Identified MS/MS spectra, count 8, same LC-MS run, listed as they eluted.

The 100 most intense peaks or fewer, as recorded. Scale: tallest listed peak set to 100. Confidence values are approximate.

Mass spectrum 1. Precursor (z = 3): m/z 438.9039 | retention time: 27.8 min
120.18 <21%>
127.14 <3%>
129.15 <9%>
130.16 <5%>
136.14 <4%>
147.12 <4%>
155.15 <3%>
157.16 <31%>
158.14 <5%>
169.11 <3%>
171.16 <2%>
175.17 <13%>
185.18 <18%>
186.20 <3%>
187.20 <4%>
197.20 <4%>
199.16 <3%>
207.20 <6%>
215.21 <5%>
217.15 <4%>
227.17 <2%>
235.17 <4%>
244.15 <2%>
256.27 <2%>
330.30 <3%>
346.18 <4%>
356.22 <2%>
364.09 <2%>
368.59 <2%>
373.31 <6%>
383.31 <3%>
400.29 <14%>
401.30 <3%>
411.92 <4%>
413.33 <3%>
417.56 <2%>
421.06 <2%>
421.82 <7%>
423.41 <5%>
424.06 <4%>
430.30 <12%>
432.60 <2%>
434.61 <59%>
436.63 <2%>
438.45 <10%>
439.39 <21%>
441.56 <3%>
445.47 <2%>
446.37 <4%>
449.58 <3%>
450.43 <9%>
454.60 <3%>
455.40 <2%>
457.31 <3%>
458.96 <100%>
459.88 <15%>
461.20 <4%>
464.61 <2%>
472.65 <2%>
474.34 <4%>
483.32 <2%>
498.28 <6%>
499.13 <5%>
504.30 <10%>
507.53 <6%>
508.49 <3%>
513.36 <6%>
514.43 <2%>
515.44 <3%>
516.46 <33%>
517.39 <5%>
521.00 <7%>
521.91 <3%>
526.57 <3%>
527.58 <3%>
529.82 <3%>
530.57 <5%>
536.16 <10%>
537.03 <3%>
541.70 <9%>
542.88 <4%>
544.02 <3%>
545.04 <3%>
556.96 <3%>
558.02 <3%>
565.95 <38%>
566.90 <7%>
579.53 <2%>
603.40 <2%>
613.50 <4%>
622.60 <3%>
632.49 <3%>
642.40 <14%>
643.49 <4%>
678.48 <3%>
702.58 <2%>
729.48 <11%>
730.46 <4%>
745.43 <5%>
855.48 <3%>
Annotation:
mz,ion
175.17,y1 +R
458.96,y8++
516.46,y9++ +D
565.95,y10++ +V
185.18,b2 +AL
642.40,y5-NH3
434.61,b9-H2O++
157.16,a2 or y1-H2O
430.30,y3 or y7++
643.49,y5-NH3 isotope
Candidate: ALVDGPCTQVRR (0.90)

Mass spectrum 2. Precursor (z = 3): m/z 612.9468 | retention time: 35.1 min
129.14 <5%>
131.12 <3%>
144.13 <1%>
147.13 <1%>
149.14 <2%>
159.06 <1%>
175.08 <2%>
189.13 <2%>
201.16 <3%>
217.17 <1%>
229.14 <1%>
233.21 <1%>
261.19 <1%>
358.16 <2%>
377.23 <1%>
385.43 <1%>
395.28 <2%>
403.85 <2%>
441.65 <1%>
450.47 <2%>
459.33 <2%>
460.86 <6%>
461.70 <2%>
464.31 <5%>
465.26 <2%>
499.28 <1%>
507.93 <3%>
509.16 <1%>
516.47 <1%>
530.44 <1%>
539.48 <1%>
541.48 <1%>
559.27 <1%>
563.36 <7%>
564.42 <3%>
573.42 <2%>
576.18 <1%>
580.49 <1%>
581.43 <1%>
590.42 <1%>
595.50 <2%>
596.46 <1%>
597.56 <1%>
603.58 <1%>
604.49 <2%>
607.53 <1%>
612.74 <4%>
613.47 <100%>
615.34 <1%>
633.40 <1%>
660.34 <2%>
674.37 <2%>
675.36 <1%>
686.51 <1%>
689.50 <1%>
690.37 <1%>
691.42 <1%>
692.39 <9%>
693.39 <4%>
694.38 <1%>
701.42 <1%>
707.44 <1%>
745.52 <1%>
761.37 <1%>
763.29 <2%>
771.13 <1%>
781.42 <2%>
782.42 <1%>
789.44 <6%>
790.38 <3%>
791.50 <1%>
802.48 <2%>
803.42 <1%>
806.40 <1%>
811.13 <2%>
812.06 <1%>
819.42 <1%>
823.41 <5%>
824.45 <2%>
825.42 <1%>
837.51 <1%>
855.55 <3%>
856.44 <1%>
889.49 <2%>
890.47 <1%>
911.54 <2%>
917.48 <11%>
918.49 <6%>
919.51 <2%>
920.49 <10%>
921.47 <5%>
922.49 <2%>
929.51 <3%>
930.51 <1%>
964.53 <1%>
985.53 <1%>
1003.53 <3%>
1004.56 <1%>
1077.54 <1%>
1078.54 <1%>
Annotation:
mz,ion
175.08,y1 +R
377.23,y3 +VC
464.31,y4 +S
563.36,y5 +V
692.39,y6 +E
823.41,y7 +M
920.49,y8 +P
460.86,y8++
811.13,y14++
217.17,b2 +DT
660.34,b6
789.44,b7 +E
395.28,b7++
917.48,b8 +Q
459.33,b8++
507.93,b9++ +P
573.42,b10++ +M
261.19,y2-NH3
674.37,y6-H2O
806.40,y7-NH3
465.26,y4 isotope
693.39,y6 isotope
790.38,b7 isotope
824.45,y7 isotope
918.49,b8 isotope
921.47,y8 isotope
Candidate: DTGRTEEQPMEVSVCR (0.90)

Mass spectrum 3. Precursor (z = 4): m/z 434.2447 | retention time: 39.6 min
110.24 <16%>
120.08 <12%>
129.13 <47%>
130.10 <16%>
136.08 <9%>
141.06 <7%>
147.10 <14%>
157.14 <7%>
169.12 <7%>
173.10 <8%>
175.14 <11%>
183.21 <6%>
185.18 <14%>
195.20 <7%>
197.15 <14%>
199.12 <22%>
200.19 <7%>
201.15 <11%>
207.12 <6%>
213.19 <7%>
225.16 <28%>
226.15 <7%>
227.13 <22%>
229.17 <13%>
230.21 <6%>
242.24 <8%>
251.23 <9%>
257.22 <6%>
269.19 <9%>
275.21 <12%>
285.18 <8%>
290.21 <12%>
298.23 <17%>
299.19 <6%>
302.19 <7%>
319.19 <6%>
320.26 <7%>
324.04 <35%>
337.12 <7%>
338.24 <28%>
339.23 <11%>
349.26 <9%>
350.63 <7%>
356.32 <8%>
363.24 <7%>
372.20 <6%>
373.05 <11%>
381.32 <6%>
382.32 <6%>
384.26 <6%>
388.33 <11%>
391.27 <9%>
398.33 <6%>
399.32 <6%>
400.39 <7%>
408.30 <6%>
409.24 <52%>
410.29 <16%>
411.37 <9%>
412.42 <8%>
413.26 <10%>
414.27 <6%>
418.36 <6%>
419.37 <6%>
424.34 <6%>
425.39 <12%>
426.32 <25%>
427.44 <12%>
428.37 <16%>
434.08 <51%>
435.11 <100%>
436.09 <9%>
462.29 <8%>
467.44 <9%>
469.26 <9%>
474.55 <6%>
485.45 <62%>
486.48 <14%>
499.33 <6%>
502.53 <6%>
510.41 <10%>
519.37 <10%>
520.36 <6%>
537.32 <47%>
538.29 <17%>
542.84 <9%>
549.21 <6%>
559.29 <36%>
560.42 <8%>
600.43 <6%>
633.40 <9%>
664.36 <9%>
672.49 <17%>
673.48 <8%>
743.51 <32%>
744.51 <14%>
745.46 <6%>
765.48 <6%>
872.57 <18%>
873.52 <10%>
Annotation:
mz,ion
147.10,y1 +K
275.21,y2 +K
388.33,y3 +I
559.29,y5 +GN
672.49,y6 +L
743.51,y7 +A
872.57,y8 +E
485.45,y9++ +P
324.04,y9+++
542.84,y10++ +D
225.16,b2 +HS
338.24,b3 +I
409.24,b4 +A
537.32,b5 +Q
269.19,b5++
765.48,b7 +LD
129.13,y1-H2O
257.22,y2-H2O
207.12,b2-H2O
320.26,b3-H2O
391.27,b4-H2O
633.40,b6-NH3
197.15,a2
410.29,b4 isotope
538.29,b5 isotope
560.42,y5 isotope
673.48,y6 isotope
744.51,y7 isotope
873.52,y8 isotope
Candidate: HSIAQLDPEALGNIKK (0.99)
Modifications: none; Mass error: +1.4 ppm

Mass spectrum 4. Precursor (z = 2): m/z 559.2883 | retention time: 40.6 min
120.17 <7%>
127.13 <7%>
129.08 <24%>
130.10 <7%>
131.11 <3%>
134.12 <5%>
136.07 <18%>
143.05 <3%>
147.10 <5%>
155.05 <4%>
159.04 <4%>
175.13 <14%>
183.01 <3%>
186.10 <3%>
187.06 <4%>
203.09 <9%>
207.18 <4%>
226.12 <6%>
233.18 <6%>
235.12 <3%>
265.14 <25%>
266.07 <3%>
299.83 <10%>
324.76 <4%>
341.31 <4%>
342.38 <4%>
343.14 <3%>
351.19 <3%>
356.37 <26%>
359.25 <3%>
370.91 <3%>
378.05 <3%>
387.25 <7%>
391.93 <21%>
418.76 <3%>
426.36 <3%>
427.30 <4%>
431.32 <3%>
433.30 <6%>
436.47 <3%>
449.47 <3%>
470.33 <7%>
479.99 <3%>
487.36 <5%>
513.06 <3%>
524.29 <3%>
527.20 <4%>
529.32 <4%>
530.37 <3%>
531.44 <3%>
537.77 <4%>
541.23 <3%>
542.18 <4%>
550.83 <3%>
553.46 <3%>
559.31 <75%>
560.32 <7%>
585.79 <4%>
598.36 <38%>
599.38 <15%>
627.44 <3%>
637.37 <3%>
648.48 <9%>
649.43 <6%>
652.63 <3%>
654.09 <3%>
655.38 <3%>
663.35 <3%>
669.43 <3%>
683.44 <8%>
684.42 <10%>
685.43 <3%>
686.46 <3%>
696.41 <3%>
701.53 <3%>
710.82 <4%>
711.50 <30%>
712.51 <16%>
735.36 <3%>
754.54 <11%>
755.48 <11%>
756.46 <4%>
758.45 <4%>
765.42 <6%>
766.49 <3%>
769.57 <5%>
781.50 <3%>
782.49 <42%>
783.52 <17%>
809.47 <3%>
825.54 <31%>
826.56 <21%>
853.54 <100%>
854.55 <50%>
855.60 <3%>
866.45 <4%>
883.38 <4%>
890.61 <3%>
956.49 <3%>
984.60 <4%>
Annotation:
mz,ion
134.12,y1 +D
265.14,y2 +M
648.48,y6
341.31,b3 +RAI
470.33,b4 +E
598.36,b5 +Q
299.83,b5++
711.50,b6 +L
356.37,b6++
782.49,b7 +A
391.93,b7++
853.54,b8 +A
984.60,b9 +M
129.08,a1
683.44,a6
754.54,a7
825.54,a8
599.38,b5 isotope
712.51,b6 isotope
783.52,b7 isotope
854.55,b8 isotope
Candidate: RAIEQLAAMD (0.99)
Modifications: none; Mass error: +2.1 ppm

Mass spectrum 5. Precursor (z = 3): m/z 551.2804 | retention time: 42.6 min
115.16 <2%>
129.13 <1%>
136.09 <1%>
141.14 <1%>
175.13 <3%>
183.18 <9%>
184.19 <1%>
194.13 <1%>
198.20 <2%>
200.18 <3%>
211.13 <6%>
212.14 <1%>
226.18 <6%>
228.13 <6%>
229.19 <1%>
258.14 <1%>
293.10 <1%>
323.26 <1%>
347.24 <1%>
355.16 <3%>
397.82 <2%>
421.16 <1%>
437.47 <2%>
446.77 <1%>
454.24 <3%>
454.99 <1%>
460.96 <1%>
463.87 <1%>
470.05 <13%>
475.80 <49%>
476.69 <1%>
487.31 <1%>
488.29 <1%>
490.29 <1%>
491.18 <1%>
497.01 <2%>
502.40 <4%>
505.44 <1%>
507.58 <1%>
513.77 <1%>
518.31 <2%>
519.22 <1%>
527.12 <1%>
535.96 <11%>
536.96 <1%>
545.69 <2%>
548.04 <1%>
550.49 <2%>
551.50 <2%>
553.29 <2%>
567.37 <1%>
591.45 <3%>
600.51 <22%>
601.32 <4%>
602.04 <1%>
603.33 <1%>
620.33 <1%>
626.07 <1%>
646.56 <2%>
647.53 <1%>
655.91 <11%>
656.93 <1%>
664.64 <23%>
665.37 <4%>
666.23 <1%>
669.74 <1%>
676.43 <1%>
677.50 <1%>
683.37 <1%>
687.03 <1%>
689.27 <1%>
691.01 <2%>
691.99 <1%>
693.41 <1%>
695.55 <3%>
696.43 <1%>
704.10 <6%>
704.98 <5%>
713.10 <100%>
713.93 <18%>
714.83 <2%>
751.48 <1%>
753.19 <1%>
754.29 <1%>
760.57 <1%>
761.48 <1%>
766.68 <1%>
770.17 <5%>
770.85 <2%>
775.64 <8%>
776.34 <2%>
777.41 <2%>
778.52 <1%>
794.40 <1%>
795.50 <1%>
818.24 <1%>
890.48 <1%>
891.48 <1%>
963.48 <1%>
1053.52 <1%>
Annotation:
mz,ion
175.13,y1 +R
454.24,y8++
535.96,y9++ +Y
600.51,y10++ +E
664.64,y11++ +Q
713.10,y12++ +P
475.80,y12+++
770.17,y13++ +N
228.13,b2 +LN
776.34,y7-H2O
777.41,y7-NH3
591.45,y10-H2O++
211.13,b2-NH3
200.18,a2
470.05,y12-NH3+++ or y12-H2O+++
778.52,y7-NH3 isotope
Candidate: LNPQEYLTSTACRR (0.90)

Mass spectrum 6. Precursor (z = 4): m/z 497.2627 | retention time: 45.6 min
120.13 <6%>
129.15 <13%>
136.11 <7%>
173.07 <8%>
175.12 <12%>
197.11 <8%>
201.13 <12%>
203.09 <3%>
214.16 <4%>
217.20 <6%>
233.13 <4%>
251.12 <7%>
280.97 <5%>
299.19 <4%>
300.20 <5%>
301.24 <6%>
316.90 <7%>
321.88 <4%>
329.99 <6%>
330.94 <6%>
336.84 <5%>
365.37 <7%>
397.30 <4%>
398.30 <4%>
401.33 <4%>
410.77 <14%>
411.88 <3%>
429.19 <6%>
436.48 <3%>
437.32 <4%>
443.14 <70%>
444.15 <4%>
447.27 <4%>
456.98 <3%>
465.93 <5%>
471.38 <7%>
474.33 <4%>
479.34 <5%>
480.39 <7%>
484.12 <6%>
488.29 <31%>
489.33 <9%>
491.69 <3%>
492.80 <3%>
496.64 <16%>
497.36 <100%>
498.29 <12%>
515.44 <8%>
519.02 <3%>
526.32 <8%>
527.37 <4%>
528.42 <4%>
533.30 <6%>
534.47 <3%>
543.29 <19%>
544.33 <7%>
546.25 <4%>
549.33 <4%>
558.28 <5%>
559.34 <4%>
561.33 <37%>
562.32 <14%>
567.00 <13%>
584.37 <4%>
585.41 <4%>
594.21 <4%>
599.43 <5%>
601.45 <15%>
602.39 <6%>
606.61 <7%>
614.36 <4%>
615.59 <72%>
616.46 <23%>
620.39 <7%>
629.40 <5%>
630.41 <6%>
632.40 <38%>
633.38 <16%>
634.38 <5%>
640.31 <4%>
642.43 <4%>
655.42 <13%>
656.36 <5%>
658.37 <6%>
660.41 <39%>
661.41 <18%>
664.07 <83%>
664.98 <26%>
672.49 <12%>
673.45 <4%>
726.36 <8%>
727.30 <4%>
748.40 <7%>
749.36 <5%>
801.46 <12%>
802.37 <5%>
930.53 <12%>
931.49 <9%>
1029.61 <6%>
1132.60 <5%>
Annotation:
mz,ion
175.12,y1 +R
488.29,y4 +GQK
601.45,y5 +L
301.24,y5++
672.49,y6 +A
801.46,y7 +E
930.53,y8 +E
1029.61,y9 +V
515.44,y9++
1132.60,y10 +C
567.00,y10++
615.59,y11++ +P
410.77,y11+++
664.07,y12++ +P
443.14,y12+++
214.16,b2 +GR
474.33,b4 +PY
561.33,b5 +S
660.41,b6 +V
479.34,b9++ +PPC
197.11,b2-NH3
543.29,b5-H2O
632.40,a6
136.11,imm Y
489.33,y4 isotope
562.32,b5 isotope
602.39,y5 isotope
661.41,b6 isotope
673.45,y6 isotope
802.37,y7 isotope
931.49,y8 isotope
Candidate: GRPYSVPPCVEEALGQKR (0.90)

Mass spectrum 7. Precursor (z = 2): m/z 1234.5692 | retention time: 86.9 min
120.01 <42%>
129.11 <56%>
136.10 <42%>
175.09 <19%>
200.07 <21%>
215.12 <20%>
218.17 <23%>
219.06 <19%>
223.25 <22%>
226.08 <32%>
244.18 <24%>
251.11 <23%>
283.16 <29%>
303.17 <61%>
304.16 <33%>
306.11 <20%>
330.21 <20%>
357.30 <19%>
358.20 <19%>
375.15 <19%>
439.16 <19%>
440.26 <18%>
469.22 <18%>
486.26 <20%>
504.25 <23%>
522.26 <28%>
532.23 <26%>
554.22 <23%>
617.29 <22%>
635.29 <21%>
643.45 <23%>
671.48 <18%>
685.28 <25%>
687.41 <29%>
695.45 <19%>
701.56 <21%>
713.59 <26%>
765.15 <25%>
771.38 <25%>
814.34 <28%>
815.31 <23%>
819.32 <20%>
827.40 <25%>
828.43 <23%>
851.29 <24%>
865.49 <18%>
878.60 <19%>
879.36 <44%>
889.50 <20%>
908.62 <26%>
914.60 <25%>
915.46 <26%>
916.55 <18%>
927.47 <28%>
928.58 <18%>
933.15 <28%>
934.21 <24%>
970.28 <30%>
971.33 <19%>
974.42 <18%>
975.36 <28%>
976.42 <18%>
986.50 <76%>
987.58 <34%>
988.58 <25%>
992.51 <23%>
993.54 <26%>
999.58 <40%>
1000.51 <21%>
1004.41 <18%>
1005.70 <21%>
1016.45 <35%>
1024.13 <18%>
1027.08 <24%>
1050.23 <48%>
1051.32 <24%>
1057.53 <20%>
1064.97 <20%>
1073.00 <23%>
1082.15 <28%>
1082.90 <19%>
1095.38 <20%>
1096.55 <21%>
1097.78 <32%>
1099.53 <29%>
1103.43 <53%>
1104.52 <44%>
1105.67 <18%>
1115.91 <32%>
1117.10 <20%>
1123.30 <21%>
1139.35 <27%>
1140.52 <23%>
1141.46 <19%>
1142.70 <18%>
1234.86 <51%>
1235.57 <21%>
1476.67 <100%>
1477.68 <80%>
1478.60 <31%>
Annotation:
mz,ion
175.09,y1 +R
554.22,y4 +YLC
685.28,y5 +M
814.34,y6 +E
915.46,y7 +T
1016.45,y8 +T
1103.43,y9 +S
1476.67,y12 +PYL
1082.15,y18++
306.11,b3 +AFS
522.26,b5 +SE
635.29,b6 +I
879.36,b8 +ED
992.51,b9 +L
375.15,b4-H2O
504.25,b5-H2O
617.29,b6-H2O
974.42,b9-H2O
851.29,a8
120.01,imm F
136.10,imm Y
916.55,y7 isotope
1104.52,y9 isotope
1477.68,y12 isotope
Candidate: AFSSEIEDLPYLSTTEMYLCR (0.90)

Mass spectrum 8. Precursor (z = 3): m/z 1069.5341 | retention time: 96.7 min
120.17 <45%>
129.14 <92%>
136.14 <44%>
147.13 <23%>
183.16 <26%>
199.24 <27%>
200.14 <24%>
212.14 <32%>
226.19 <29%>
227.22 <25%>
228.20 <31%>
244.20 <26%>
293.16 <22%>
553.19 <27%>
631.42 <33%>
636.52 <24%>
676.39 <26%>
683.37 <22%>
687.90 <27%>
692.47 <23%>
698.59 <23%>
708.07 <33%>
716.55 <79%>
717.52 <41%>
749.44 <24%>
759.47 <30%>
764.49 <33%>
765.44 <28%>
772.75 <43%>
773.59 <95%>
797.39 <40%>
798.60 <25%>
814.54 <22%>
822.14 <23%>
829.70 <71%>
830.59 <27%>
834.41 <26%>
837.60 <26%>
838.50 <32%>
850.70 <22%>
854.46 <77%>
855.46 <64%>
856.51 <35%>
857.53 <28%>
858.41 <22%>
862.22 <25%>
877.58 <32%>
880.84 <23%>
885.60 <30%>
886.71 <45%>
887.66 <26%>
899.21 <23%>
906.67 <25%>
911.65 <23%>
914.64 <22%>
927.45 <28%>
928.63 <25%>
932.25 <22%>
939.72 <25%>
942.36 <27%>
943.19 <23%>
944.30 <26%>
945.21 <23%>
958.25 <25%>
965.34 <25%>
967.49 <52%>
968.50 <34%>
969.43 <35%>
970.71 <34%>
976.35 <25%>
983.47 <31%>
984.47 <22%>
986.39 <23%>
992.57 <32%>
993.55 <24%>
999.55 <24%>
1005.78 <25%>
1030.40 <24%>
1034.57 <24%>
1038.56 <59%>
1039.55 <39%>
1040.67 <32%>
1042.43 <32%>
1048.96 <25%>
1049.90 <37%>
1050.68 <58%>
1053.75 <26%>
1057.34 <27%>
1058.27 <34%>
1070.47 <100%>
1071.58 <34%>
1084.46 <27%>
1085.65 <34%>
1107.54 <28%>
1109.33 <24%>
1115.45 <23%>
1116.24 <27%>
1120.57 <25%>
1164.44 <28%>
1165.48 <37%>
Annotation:
mz,ion
147.13,y1 +K
683.37,y5
797.39,y6 +N
854.46,y7 +G
967.49,y8 +L
1038.56,y9 +A
676.39,b6
1164.44,b11
631.42,b12++ +P
687.90,b13++ +I
716.55,b14++ +G
772.75,b15++ +L
829.70,b16++ +I
129.14,y1-H2O
1120.57,b22++ or y10-NH3
136.14,imm Y
968.50,y8 isotope
1039.55,y9 isotope
Candidate: SANYCHTSQGDPIGLILLGEVALGNMYELK (0.90)

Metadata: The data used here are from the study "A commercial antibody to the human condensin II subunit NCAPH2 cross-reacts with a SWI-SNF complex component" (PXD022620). The sample was sourced from Homo sapiens. The study tests whether a commercial polyclonal anti-NCAPH2 antibody (B276) used to probe the condensin II interactome also pulls down SWI/SNF chromatin remodelling complex components. Immunoprecipitations from human HEK-293T nuclear lysates (crosslinked or not) with B276 were analysed by LC-MS/MS and scored against controls for enrichment. Immunoprecipitated proteins digested on beads; peptides on PepMap C18 trap and 50 cm PepMap C18 column, 4-32% ACN 90 min gradient; Orbitrap Fusion or Fusion Lumos, HCD fragmentation, ion-trap MS2, data-dependent acquisition. Conditions of this sample: extract: on-bead tryptic digest of immunoprecipitate; method: Orbitrap Fusion. Proteolysis was carried out with trypsin. The method of fragmentation was HCD. Fragment masses are of low resolution, good to about 0.5 m/z.